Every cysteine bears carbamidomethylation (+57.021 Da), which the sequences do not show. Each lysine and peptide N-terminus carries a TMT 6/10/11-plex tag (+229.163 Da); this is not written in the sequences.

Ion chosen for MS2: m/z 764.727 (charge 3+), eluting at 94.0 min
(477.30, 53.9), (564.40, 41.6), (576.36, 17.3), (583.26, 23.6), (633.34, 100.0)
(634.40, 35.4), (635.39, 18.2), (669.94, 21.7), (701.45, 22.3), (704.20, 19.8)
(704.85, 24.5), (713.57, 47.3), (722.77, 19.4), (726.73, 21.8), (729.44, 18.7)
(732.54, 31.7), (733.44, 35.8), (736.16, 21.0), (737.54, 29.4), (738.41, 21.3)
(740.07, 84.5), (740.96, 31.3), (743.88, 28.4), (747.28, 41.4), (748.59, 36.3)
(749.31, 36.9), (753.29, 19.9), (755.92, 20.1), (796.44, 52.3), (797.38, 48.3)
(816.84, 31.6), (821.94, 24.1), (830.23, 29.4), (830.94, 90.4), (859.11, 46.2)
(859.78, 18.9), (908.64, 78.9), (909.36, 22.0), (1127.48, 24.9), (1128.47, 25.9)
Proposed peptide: GVHAEEGW(+31.99)PNSAYGVTK (favoured, 75%)
Neutral mass: 2291.159 Da
What each peak is: y4 at 633.34, b15++ at 908.64, y2 at 477.30, y5 at 796.44, b11++ at 713.57, b14++ at 859.11, b8++ at 564.40, b12++ at 749.31, y4 iso1 at 634.40, b13++ at 830.23, b8 at 1127.48, y9++ at 583.26, b7 at 909.36, b10++ at 669.94, y3 at 576.36

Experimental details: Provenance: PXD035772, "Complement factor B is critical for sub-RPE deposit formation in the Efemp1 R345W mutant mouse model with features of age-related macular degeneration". Sample origin: Mus musculus. The study tests whether alternative complement pathway factor B (Cfb) is needed for sub-RPE deposit formation in Efemp1 R345W knock-in mice, a model with features of age-related macular degeneration. Eye proteomes from aged mice of different genotypes were compared by TMT11 multiplexed quantitative proteomics. All runs are fractions of one pooled labelled sample. Enzymatic digestion was performed using trypsin. Which instrument and fragmentation? Orbitrap Fusion Lumos and CID. Fragment m/z values are accurate only to about 0.5.